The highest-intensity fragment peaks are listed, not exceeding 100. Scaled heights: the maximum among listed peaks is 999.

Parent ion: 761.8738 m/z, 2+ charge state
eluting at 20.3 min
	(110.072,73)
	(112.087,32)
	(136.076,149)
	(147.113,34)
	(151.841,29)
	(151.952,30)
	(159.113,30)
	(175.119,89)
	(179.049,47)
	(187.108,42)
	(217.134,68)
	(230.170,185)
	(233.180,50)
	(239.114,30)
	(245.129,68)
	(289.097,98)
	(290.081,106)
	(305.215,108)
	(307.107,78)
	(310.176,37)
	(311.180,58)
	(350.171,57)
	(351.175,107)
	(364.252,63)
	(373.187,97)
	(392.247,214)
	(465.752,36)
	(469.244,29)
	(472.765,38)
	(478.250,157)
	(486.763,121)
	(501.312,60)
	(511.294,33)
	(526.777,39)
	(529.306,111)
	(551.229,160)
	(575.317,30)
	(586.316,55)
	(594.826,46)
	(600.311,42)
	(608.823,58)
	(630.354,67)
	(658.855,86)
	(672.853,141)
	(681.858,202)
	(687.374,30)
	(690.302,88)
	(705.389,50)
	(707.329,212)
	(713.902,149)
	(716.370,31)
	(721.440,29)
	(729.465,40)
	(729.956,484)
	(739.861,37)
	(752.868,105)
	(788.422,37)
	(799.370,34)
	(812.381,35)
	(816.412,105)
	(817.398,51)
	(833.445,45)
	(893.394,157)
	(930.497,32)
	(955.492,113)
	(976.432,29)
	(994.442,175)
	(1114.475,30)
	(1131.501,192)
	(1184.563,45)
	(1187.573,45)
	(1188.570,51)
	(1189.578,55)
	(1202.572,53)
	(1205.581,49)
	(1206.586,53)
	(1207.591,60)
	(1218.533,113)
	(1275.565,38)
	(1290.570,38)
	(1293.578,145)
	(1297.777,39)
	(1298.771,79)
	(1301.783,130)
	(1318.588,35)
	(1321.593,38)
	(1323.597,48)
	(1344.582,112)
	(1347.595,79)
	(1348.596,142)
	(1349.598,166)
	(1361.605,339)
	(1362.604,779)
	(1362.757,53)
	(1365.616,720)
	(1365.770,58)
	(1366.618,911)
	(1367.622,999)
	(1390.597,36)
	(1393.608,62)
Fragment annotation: 179.049 [y(1)+]; 307.107 [y(2)+]; 551.229 [y(4)+]; 707.329 [y(5)+]; 893.394 [y(7)+]; 994.442 [y(8)+]; 1131.501 [y(9)+]; 392.247 [b(1)+]; 529.306 [b(2)+]; 630.354 [b(3)+]; 687.374 [b(4)+]; 816.412 [b(5)+]; 486.763 [b(6)++]; 608.823 [b(8)++]; 672.853 [b(9)++]; 289.097 [y(2)-H2O+]; 290.081 [y(2)-NH3+]; 690.302 [y(5)-NH3+]; 976.432 [y(8)-H2O+]; 1114.475 [y(9)-NH3+]; 511.294 [b(2)-H2O+]; 955.492 [b(6)-NH3+]; 478.250 [b(6)-NH3++]; 526.777 [b(7)-NH3++]; 600.311 [b(8)-NH3++]; 364.252 [a(1)+]; 501.312 [a(2)+]; 788.422 [a(5)+]; 752.868 [prec-H2O++]; 373.187 [int. PFQ]; 110.072 [immonium H]; 112.087 [immonium R-NH3]; 305.215 [intact tag]
Candidates, best first:
1) (+304.21)-SHTGERPFQC(+57.02)	secure, 99%
PTMs: a TMTpro tag on the N-terminus and carbamidomethylation on C10
Molecular formula: C58[13C]7H100N18[15N]2O20S
Calculated mass: 1521.7319 Da
Backbone bonds with an ion: 8 of 9
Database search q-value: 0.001
Cleavage: one end was not made by the enzyme
Stretches of unproven order: P7-F8

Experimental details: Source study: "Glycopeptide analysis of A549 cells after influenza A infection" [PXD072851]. Experimental condition: organism: Homo sapiens; influenza A virus; strain: A549; material: cells; fraction: F13. The proteins were cleaved with trypsin. Fragmented by HCD.